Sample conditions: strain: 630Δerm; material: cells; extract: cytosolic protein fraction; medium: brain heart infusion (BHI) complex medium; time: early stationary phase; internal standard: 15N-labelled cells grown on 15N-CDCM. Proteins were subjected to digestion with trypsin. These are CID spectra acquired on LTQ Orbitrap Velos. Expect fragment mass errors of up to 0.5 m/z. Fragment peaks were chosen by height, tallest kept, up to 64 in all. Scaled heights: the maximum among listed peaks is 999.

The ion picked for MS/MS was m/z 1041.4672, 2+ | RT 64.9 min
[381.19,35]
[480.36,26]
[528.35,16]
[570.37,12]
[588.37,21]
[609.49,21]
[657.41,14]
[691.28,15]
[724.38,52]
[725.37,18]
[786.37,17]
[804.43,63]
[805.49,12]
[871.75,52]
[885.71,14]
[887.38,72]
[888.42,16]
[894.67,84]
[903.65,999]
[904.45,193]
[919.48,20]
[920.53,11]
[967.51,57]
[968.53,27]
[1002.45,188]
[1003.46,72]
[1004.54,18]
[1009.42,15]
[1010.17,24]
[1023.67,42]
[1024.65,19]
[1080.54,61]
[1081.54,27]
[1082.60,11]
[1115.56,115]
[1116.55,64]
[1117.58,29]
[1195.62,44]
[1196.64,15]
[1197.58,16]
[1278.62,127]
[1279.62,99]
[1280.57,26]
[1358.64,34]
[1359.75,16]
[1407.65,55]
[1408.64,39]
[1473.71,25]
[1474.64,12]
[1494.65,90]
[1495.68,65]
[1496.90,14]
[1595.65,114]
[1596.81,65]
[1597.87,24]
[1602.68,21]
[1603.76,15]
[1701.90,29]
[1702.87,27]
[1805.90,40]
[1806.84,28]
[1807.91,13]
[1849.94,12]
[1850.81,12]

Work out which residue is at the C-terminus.
Lysine (K)

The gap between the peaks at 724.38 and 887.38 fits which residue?
Gap 163.00: tyrosine (Y), residue mass 163.06.

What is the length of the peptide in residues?
The peptide has 17 residues.

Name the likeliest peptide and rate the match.
FEPITSEYLDYDEVM[Oxidation]SK, 99%

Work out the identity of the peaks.
y3 381.19 | y4 480.36 | b5-H2O 570.37 | b5 588.37 | y5 609.49 | b6-H2O 657.41 | y6 724.38 | y6 M+1 725.37 | b7-H2O 786.37 | b7 804.43 | b7 M+1 805.49 | y7 887.38 | y7 M+1 888.42 | y15-H2O(2+) 894.67 | y15(2+) 903.65 | b8 967.51 | b8 M+1 968.53 | y8 1002.45 | y8 M+1 1003.46 | b9 1080.54 | b9 M+1 1081.54 | y9 1115.56 | y9 M+1 1116.55 | b10 1195.62 | b10 M+1 1196.64 | y10 1278.62 | y10 M+1 1279.62 | b11 1358.64 | b11 M+1 1359.75 | y11 1407.65 | y11 M+1 1408.64 | b12 1473.71 | b12 M+1 1474.64 | y12 1494.65 | y12 M+1 1495.68 | y13 1595.65 | y13 M+1 1596.81 | b13 1602.68 | b13 M+1 1603.76 | b14 1701.90 | b14 M+1 1702.87 | y15 1805.90 | y15 M+1 1806.84

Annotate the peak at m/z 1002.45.
Ion: y8. m/z: 1002.45. Corresponds to the last 8 residues (DYDEVMSK), charge 1+.

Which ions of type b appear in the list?
b5, b7, b8, b9, b10, b11, b12, b13 and b14.

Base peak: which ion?
The peak at m/z 903.65 comes from y15(2+), that is, the last 15 residues (PITSEYLDYDEVMSK), charge 2+.

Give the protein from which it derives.
Formate acetyltransferase (plfB, Q189V5), residues 450 to 466.